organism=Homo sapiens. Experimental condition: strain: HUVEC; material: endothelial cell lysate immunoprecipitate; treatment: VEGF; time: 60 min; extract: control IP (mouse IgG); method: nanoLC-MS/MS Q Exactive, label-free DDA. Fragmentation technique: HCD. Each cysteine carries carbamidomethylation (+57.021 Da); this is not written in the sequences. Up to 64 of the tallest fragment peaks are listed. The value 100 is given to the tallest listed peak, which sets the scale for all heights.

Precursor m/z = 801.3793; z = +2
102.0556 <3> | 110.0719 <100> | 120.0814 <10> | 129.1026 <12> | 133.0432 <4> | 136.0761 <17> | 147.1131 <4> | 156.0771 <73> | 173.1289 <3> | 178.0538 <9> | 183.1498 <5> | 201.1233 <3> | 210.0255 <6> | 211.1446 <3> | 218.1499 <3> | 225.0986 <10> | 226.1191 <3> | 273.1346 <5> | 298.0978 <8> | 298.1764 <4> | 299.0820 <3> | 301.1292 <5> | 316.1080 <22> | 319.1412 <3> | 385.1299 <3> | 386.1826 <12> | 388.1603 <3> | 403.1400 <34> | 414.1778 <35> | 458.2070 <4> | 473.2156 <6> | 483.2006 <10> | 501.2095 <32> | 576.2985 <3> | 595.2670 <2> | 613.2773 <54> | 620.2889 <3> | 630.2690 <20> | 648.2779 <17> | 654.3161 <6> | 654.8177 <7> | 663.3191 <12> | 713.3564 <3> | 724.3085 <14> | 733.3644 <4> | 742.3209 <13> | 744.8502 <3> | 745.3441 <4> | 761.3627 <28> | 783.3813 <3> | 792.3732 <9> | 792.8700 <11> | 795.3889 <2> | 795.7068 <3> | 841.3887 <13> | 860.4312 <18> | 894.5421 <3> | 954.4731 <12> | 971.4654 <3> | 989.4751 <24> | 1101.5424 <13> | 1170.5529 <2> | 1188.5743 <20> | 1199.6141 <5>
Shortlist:
* (+42.01)-AYHSFLVEPISCH | 99%
Modifications: acetylation on the N-terminus; Formula: C73H104N18O21S; Calculated monoisotopic mass: 1600.7344 Da; Explained intensity: 92%; Cleavages seen: 11 of 12; Protein match: Actin-related protein 2/3 complex subunit 1B (ARPC1B, O15143); Protein's organism: Homo sapiens; Residues the ladder does not order: P9-I10
Fragment ions: {"156.0771": "y_1", "316.1080": "y_2", "403.1400": "y_3", "613.2773": "y_5", "742.3209": "y_6", "841.3887": "y_7", "954.4731": "y_8", "1101.5424": "y_9", "1188.5743": "y_10", "663.3191": "y_11 2+", "744.8502": "y_12 2+", "414.1778": "b_3", "501.2095": "b_4", "648.2779": "b_5", "761.3627": "b_6", "860.4312": "b_7", "989.4751": "b_8", "1199.6141": "b_10", "298.0978": "y_2-H2O", "385.1299": "y_3-H2O", "595.2670": "y_5-H2O", "724.3085": "y_6-H2O", "1170.5529": "y_10-H2O", "654.3161": "y_11-H2O 2+", "483.2006": "b_4-H2O", "630.2690": "b_5-H2O", "971.4654": "b_8-H2O", "386.1826": "a_3", "473.2156": "a_4", "733.3644": "a_6", "792.3732": "precursor-H2O 2+", "792.8700": "precursor-NH3 2+", "173.1289": "internal IS-CO", "183.1498": "internal PI-CO", "201.1233": "internal IS", "211.1446": "internal PI", "225.0986": "internal HS", "273.1346": "internal YH-CO", "298.1764": "internal PIS", "301.1292": "internal YH", "388.1603": "internal YHS", "458.2070": "internal PISC", "102.0556": "imm(E)", "110.0719": "imm(H)", "120.0814": "imm(F)", "133.0432": "imm(C(cam))", "136.0761": "imm(Y)", "654.8177": "y_11-H2O 2+ 13C"}